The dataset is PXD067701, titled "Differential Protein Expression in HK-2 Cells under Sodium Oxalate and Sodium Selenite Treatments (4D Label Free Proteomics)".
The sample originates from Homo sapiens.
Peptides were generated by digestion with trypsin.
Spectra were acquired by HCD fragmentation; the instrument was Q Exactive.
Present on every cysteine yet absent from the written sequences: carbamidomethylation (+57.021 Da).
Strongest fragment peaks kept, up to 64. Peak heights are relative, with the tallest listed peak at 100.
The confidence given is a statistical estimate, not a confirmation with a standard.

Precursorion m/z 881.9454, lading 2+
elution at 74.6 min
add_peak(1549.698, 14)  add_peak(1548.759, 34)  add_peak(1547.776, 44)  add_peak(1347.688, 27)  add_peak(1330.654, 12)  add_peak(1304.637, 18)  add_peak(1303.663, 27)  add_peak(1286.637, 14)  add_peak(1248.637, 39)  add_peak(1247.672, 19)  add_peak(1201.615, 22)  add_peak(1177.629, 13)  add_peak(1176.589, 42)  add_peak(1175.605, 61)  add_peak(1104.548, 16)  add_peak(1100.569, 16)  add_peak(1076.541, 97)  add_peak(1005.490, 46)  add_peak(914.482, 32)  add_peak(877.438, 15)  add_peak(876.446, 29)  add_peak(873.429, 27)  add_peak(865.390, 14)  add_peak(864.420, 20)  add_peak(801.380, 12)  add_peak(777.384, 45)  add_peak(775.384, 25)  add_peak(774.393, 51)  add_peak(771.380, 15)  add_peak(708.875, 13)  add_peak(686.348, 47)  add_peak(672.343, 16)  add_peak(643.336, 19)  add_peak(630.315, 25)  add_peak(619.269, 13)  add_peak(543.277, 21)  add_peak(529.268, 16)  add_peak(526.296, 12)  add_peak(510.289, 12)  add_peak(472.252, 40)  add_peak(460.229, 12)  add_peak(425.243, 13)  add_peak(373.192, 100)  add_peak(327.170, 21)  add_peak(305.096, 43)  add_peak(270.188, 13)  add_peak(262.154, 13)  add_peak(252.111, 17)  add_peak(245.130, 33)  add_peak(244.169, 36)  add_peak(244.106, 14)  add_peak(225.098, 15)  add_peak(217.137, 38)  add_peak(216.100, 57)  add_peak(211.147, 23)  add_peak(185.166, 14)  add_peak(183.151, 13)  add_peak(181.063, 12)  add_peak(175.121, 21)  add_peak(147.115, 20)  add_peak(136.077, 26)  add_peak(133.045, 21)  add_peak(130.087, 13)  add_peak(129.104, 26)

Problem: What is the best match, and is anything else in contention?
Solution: SQPFQVAEVFTGHMGK (0.99)

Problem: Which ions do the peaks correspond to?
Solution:
- 373.192: internal QPF
- 1076.541: y10
- 1175.605: y11
- 216.100: b2
- 774.393: y14 2+
- 1005.490: y9
- 777.384: y7
- 1547.776: y14
- 876.446: y8
- 873.429: precursor-NH3 2+
- 1303.663: y12
- 129.104: y1-H2O
- 630.315: y6
- 147.115: y1
- 643.336: y12-H2O 2+
- 672.343: internal PFQVAE
- 529.268: y5
- 771.380: b14-H2O 2+
- 1286.637: y12-NH3
- 130.087: y1-NH3
- 460.229: b4

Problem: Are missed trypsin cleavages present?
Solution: None present.

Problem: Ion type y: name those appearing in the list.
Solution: y1, y5, y6, y7, y8, y9, y10, y11, y12 and y14.

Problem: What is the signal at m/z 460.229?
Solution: The ion at m/z 460.229 is b4, corresponding to the first 4 residues (SQPF), charge 1+.